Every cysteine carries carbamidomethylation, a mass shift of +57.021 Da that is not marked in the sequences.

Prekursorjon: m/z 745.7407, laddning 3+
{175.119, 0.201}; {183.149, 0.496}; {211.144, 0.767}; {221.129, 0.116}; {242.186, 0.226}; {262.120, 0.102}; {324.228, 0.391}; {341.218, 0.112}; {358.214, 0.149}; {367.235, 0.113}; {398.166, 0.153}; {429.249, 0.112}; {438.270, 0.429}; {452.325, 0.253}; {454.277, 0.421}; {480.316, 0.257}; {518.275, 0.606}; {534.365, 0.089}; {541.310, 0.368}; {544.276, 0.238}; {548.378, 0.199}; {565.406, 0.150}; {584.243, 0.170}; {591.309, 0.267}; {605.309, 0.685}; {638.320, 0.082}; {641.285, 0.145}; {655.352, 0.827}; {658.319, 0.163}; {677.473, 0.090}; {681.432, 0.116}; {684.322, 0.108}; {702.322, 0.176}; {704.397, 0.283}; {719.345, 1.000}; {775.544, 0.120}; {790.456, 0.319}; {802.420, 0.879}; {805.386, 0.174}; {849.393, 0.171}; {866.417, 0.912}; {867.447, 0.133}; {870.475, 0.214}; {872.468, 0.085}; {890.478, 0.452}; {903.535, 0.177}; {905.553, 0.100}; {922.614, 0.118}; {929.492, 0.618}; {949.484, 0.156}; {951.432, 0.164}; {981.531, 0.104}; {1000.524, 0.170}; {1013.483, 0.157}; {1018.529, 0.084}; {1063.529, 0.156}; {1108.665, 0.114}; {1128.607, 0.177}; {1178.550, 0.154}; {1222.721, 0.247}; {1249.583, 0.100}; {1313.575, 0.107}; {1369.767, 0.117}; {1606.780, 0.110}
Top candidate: LKPLLPLFADNFFNSPVM[Oxidation]R (0.99)
Modifications: oxidation on M18 | Elemental formula: C106H163N25O26S | Monoisotopic mass: 2234.1922 Da | Bond coverage: 12 of 18 | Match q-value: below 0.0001 | Protein's organism: Sordaria macrospora | Measured neutral mass: 2234.200 Da | Order not fixed by the main ion series: L1-K2, P3-L4, P6-L7, A9-D10, P16-M18
Assigned peaks:
175.119	y1
518.275	y4
605.309	y5
719.345	y6
866.417	y7
1013.483	y8
1313.575	y11
242.186	b2
452.325	b4
565.406	b5
775.544	b7
922.614	b8
1108.665	b10
1222.721	b11
1369.767	b12
454.277	y4-64
541.310	y5-64
655.352	y6-64
702.322	y6-17
802.420	y7-64
849.393	y7-17
949.484	y8-64
1063.529	y9-64
1178.550	y10-64
548.378	b5-17
324.228	internal-PLL
358.214	internal-PLF
429.249	internal-PLFA
534.365	internal-PLLPL
544.276	internal-PLFAD
658.319	internal-PLFADN
681.432	internal-PLLPLF
Probable co-eluting peptide: HAAVLGLGALIEAFPYATPPPK/3 at m/z 745.08, with y3 341.218, y4 438.270, b9 790.456, y8 870.475, b10 903.535

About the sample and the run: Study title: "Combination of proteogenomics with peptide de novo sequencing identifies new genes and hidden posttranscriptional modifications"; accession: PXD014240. Organism: Sordaria macrospora. Experimental condition: strain: R19027 (wild type); genotype: wild type; genome: PRJNA391581; material: mycelium; time: 7 days; medium: BMM liquid medium; method: trypsin digestion, pH 8. Peptides were produced with trypsin as the protease.